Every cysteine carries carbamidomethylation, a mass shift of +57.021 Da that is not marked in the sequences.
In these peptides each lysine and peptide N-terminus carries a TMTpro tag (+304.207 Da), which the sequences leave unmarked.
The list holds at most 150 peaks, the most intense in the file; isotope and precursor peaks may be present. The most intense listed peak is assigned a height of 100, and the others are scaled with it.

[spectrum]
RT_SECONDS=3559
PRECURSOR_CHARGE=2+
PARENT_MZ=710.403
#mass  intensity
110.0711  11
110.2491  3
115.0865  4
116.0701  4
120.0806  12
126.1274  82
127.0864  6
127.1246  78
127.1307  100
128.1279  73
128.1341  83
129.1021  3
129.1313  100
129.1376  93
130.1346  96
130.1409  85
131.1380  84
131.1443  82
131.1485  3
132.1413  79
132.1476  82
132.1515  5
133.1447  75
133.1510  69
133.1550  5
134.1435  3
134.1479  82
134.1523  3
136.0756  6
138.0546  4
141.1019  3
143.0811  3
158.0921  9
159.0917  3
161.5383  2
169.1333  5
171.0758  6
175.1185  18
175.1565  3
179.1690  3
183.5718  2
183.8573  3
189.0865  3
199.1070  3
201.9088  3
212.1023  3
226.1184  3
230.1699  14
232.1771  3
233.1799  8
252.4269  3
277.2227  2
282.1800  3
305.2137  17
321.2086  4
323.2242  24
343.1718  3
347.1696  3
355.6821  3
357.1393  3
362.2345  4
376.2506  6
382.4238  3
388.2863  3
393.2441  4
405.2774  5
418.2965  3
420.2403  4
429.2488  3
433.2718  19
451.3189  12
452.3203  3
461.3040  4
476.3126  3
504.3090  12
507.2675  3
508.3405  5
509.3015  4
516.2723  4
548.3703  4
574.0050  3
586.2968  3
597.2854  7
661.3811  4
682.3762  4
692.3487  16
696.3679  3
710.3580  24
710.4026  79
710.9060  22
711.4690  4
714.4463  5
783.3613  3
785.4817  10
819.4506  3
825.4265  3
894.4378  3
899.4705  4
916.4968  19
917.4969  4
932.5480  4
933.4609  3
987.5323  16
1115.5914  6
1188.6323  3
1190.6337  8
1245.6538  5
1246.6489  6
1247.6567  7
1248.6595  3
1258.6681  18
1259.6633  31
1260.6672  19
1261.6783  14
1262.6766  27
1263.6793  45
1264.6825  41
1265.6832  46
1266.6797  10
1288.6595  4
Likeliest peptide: QAPLAFQAGGR (99%)
Backbone bonds with an ion: 7 of 10
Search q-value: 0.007
Source protein: Chondroitin sulfate proteoglycan 4 (CSPG4, Q6UVK1)
Species: Homo sapiens
Order taken from the database: Q7-G10
Explained peaks: Imm-F 120.08, reporter ion 126.13, reporter ion 127.12, reporter ion 127.13, reporter ion 128.13, reporter ion 128.13, reporter ion 129.13, reporter ion 129.14, reporter ion 130.13, reporter ion 130.14, reporter ion 131.14, reporter ion 131.14, reporter ion 131.15, reporter ion 132.14, reporter ion 132.15, reporter ion 132.15, reporter ion 133.14, reporter ion 133.15, reporter ion 133.16, reporter ion 134.14, reporter ion 134.15, reporter ion 134.15, y1-NH3 158.09, y1 175.12, int APL 282.18, tag ion 305.21, y4-NH3 343.17, int AFQ 347.17, a1 405.28, int PLAF 429.25, b1 433.27, a2 476.31, b2 504.31, p^2 710.40, p^2 13C 710.91, b4 714.45, b5 785.48, y8 819.45, y9-NH3 899.47, y9 916.50, y9 13C 917.50, b6 932.55, y10 987.53

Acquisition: The origin of the sample is Homo sapiens. Peptides were generated by digestion with trypsin. Mass spectrometer: Orbitrap Exploris 480. Fragmentation method: HCD.